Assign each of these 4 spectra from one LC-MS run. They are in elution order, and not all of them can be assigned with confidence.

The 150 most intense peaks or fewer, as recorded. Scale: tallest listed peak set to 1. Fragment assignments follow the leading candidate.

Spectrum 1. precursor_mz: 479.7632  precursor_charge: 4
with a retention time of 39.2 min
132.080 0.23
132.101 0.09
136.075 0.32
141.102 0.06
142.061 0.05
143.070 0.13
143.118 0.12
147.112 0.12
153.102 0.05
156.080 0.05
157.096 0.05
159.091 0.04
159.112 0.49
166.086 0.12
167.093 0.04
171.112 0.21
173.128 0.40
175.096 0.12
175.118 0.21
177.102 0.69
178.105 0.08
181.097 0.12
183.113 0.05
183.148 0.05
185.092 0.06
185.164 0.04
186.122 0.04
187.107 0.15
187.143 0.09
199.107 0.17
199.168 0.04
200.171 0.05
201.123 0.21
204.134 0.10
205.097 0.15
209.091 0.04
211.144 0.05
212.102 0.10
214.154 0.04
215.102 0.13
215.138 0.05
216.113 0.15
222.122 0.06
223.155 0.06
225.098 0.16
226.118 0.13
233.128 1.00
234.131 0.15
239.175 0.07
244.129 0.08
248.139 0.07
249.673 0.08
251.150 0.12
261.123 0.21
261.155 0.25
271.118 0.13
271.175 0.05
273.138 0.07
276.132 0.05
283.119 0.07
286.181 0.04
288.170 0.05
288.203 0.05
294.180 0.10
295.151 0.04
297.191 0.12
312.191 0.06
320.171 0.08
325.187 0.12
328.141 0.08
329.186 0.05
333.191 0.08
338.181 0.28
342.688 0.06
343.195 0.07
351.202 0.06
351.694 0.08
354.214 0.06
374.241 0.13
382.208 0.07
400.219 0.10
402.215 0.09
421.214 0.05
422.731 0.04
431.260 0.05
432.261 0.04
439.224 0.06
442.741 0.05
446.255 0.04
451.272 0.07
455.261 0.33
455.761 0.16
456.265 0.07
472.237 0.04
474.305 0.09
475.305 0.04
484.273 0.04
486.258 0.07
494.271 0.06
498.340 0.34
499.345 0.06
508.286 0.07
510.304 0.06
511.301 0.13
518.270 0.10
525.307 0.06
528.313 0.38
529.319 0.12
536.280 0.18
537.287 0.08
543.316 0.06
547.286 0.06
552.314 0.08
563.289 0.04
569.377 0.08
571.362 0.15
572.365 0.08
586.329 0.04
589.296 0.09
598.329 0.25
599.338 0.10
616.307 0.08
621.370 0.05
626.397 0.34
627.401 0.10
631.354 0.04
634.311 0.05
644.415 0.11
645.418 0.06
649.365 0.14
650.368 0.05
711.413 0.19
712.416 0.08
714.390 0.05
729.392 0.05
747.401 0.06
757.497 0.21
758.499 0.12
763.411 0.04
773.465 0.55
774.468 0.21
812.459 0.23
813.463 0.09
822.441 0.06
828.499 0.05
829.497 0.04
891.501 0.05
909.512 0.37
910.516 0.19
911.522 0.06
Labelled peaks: 147.112 y_1 +K, 261.155 y_2 +N, 374.241 y_3 +I, 511.301 y_4 +H, 598.329 y_5 +S, 711.413 y_6 +I, 812.459 y_7 +T, 909.512 y_8 +P, 455.261 y_8(2+), 205.097 b_1 +[Carbamidomethyl]-F, 333.191 b_2 +K, 547.286 b_4 +VD, 747.401 b_6 +LS, 422.731 b_7(2+) +P, 244.129 y_2-NH3, 494.271 y_4-NH3, 891.501 y_8-H2O, 446.255 y_8-H2O(2+), 729.392 b_6-H2O, 177.102 a_1, 294.180 int(PTI-H2O), 312.191 int(PTI), 320.171 int(ISH-H2O), 338.181 int(ISH), 343.195 int(KVD), 536.280 int(PTISH), 649.365 int(PTISHI), 136.075 imm(Y), 178.105 a_1 isotope, 455.761 y_8(2+) isotope, 456.265 y_8(2+) 2nd isotope, 537.287 int(PTISH) isotope, 599.338 y_5 isotope, 650.368 int(PTISHI) isotope, 712.416 y_6 isotope, 813.463 y_7 isotope, 910.516 y_8 isotope, 911.522 y_8 2nd isotope
Interpretation: [Carbamidomethyl]-FKVDLSPYPTISHINK
Certainty: 0.90
Close rivals: -

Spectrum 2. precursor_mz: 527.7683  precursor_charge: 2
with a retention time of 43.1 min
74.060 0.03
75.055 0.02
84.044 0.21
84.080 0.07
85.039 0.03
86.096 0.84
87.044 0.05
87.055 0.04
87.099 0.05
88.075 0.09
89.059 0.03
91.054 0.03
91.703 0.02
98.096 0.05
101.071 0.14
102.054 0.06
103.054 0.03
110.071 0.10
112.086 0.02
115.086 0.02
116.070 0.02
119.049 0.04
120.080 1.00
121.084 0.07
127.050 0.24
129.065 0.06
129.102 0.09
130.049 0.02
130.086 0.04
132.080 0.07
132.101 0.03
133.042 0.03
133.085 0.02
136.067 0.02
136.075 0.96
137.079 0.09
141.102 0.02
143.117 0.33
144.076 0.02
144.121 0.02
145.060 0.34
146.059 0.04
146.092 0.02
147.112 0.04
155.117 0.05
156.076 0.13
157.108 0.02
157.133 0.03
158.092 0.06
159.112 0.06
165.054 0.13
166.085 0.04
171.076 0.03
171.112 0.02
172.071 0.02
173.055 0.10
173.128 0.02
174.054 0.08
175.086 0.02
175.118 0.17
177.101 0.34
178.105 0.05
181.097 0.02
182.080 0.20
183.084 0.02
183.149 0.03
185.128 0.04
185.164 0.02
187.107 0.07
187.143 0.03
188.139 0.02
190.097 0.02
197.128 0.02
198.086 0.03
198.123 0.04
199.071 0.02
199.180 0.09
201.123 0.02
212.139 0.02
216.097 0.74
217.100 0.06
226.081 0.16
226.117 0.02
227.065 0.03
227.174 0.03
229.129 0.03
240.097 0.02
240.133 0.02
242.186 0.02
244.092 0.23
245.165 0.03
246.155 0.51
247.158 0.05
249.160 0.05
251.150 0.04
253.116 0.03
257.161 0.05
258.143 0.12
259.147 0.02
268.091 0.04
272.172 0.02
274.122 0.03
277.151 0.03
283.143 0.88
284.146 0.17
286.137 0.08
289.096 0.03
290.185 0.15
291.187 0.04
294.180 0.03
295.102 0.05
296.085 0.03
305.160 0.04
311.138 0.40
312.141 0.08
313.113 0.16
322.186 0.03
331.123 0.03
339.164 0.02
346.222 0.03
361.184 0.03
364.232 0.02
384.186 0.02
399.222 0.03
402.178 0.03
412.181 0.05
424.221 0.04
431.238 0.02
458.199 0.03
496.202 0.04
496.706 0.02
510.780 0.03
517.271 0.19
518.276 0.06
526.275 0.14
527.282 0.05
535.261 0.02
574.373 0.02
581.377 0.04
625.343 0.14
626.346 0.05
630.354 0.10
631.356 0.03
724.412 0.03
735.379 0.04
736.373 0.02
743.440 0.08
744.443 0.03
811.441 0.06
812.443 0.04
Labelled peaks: 175.118 y_1 +R, 322.186 y_2 +F, 625.343 y_5 +VGF, 724.412 y_6 +V, 811.441 y_7 +S, 173.055 b_1 +[Carbamidomethyl]-D, 244.092 b_2 +A, 331.123 b_3 +S, 157.108 y_1-H2O, 158.092 y_1-NH3, 305.160 y_2-NH3, 226.081 b_2-H2O, 313.113 b_3-H2O, 412.181 b_4-H2O, 145.060 a_1, 216.097 a_2, 240.133 int(ASV-H2O), 258.143 int(ASV), 112.086 imm(R-NH3), 120.080 imm(F), 121.084 imm(F) isotope, 217.100 a_2 isotope, 259.147 int(ASV) isotope, 626.346 y_5 isotope, 812.443 y_7 isotope
Interpretation: [Carbamidomethyl]-DASVVGFFR
Certainty: 0.65
Close rivals: D[Carbamidomethyl]ASVVGFFR, 0.05

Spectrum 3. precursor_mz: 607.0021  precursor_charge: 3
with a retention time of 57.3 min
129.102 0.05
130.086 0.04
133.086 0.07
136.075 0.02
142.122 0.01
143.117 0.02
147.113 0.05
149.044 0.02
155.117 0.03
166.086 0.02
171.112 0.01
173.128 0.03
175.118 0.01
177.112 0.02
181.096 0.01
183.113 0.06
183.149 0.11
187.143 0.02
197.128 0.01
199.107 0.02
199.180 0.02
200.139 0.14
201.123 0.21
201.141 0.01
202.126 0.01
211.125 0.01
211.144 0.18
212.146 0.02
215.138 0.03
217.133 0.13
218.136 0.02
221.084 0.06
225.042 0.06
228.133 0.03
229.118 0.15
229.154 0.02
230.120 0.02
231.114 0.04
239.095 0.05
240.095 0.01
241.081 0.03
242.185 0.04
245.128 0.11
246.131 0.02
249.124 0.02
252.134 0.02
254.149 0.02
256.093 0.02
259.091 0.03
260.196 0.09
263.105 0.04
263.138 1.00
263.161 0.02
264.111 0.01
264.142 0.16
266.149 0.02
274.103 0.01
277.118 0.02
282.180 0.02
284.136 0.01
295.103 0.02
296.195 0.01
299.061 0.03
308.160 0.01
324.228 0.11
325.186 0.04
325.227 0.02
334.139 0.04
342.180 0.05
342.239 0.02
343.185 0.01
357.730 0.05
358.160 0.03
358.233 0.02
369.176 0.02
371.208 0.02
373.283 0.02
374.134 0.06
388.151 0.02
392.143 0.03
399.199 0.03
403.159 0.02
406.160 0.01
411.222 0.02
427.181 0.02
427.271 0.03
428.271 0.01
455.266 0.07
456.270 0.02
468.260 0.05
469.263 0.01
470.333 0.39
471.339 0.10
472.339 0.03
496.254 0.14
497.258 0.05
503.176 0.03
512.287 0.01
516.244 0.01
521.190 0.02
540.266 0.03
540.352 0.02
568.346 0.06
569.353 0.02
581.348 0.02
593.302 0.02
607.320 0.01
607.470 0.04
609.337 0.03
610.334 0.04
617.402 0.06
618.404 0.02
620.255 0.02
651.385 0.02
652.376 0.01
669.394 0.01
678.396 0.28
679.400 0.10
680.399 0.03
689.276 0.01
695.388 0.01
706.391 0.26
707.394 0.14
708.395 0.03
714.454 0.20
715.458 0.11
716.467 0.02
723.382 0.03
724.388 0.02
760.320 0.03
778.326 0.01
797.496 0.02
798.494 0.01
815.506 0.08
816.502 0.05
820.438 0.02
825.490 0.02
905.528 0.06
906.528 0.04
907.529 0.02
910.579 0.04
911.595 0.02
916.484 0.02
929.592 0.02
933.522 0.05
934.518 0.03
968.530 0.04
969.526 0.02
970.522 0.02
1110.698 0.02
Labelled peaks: 147.113 y_1 +K, 260.196 y_2 +L, 373.283 y_3 +L, 187.143 y_3(2+), 470.333 y_4 +P, 617.402 y_5 +F, 714.454 y_6 +P, 357.730 y_6(2+), 815.506 y_7 +T, 229.118 b_2 +VE, 358.160 b_3 +E, 620.255 b_5 +FD, 778.326 b_7 +AS, 129.102 y_1-H2O, 130.086 y_1-NH3, 242.185 y_2-H2O, 797.496 y_7-H2O, 910.579 y_8-H2O, 1110.698 y_10-H2O, 760.320 b_7-H2O, 201.123 a_2, 256.093 int(DAS-H2O), 274.103 int(DAS), 324.228 int(PLL), 334.139 int(FDA), 342.180 int(PFP), 374.134 int(EFD-H2O), 388.151 int(EEF-H2O), 392.143 int(EFD), 406.160 int(EEF), 455.266 int(PFPL), 521.190 int(EEFD), 568.346 int(PFPLL), 202.126 a_2 isotope, 230.120 b_2 isotope, 343.185 int(PFP) isotope, 358.233 y_6(2+) isotope, 456.270 int(PFPL) isotope, 471.339 y_4 isotope, 472.339 y_4 2nd isotope, 569.353 int(PFPLL) isotope, 618.404 y_5 isotope, 715.458 y_6 isotope, 716.467 y_6 2nd isotope, 798.494 y_7-H2O isotope, 816.502 y_7 isotope
Interpretation: VEEFDASLLTPFPLLK
Certainty: 0.99
Close rivals: -

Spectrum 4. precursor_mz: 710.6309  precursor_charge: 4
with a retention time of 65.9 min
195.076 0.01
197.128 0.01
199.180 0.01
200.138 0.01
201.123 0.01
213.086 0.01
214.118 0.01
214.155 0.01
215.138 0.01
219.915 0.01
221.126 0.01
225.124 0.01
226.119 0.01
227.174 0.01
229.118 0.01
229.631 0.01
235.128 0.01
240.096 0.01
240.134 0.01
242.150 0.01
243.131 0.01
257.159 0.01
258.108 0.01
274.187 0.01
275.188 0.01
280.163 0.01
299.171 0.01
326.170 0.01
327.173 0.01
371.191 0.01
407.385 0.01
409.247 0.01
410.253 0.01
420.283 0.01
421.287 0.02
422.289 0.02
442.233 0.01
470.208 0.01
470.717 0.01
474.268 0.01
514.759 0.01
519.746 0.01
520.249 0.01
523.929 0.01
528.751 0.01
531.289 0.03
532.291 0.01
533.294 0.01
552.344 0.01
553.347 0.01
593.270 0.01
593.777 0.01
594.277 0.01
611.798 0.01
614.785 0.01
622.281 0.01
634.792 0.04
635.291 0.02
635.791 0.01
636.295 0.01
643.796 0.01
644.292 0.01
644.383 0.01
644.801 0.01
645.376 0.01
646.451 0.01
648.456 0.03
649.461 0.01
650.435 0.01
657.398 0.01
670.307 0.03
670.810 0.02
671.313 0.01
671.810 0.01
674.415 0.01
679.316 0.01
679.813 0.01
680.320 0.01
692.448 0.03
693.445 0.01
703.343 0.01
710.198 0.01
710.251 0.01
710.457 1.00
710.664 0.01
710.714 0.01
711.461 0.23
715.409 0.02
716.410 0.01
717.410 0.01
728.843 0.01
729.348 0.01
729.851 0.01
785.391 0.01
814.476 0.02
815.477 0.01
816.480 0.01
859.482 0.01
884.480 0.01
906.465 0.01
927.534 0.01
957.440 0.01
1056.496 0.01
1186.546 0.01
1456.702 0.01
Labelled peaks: 274.187 y_2 +VR, 474.268 y_4 +AE, 531.289 y_5 +G, 715.409 y_7 +AL, 814.476 y_8 +V, 242.150 b_2 +[Carbamidomethyl]-IA, 299.171 b_3 +G, 1056.496 b_9, 528.751 b_9(2+), 593.270 b_10(2+) +E, 643.796 b_11(2+) +T, 679.316 b_12(2+) +A, 1456.702 b_13 +V, 728.843 b_13(2+), 785.391 b_14(2+) +L, 257.159 y_2-NH3, 470.208 b_8-H2O(2+), 519.746 b_9-H2O(2+), 634.792 b_11-H2O(2+), 670.307 b_12-H2O(2+), 214.155 a_2, 197.128 int(TL-H2O), 199.180 int(LI-CO), 201.123 int(TV), 215.138 int(TL), 225.124 int(IE-H2O), 227.174 int(LI), 229.118 int(VE), 240.096 int(GAE-H2O), 243.131 int(IE), 258.108 int(GAE), 371.191 int(LGAE), 275.188 y_2 isotope, 520.249 b_9-H2O(2+) isotope, 532.291 y_5 isotope, 533.294 y_5 2nd isotope, 593.777 b_10(2+) isotope, 594.277 b_10(2+) 2nd isotope, 635.291 b_11-H2O(2+) isotope, 635.791 b_11-H2O(2+) 2nd isotope, 636.295 b_11-H2O(2+) 3rd isotope, 644.292 b_11(2+) isotope, 670.810 b_12-H2O(2+) isotope, 671.313 b_12-H2O(2+) 2nd isotope, 671.810 b_12-H2O(2+) 3rd isotope, 679.813 b_12(2+) isotope, 680.320 b_12(2+) 2nd isotope, 716.410 y_7 isotope, 717.410 y_7 2nd isotope, 729.348 b_13(2+) isotope, 729.851 b_13(2+) 2nd isotope, 815.477 y_8 isotope, 816.480 y_8 2nd isotope
Interpretation: [Carbamidomethyl]-IAGC[Carbamidomethyl]LHM[Oxidation]TVETAVLIETLVALGAEVR
Certainty: 0.55
Close rivals: IAGC[Carbamidomethyl]LH[Carbamidomethyl]M[Oxidation]TVETAVLIETLVALGAEVR, 0.05

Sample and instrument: Proteins were proteolysed with trypsin. The experiment used HCD for fragmentation.